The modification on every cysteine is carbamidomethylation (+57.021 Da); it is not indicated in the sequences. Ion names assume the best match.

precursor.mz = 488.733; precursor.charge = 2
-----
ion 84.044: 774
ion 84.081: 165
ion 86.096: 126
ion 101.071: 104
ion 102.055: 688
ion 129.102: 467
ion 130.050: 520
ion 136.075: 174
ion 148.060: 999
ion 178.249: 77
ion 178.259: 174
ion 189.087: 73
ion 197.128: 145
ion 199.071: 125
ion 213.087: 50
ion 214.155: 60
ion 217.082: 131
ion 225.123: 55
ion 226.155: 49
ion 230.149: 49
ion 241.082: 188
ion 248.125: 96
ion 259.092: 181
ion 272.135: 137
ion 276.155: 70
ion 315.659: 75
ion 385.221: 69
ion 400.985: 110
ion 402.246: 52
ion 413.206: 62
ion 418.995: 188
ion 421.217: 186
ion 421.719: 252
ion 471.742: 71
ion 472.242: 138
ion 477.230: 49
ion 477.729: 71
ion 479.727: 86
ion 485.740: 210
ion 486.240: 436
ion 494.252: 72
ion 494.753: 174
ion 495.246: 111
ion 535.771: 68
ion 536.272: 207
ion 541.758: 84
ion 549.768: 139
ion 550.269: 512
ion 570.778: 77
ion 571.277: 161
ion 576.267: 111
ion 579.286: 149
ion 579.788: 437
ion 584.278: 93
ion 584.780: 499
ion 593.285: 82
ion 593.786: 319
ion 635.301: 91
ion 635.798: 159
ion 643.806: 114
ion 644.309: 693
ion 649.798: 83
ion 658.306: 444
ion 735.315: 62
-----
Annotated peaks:
148.06  y_1
84.04  immonium E-H2O
102.06  immonium E
130.05  y_1-H2O
84.08  immonium K-NH3
86.10  immonium L/I
101.07  a_1
479.73  p-H2O++
276.16  y_2
735.32  y_6
214.16  a_2
225.12  b_2-NH3
Leading candidate: QLDNETKE
Reliability: fairly high
Elemental formula: C39H65N11O18 | Cleavages seen: 3 of 7 | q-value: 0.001 | Species: Homo sapiens | Order taken from the database: Q1-L2, D3-T6

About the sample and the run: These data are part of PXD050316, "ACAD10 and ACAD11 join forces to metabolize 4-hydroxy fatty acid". Sample: Homo sapiens. Sample conditions: material: cell lysate affinity pull-down; extract: anti-HA pull-down. The digest was prepared with Glu-C. Instrument = Orbitrap Fusion Lumos; fragmentation = HCD.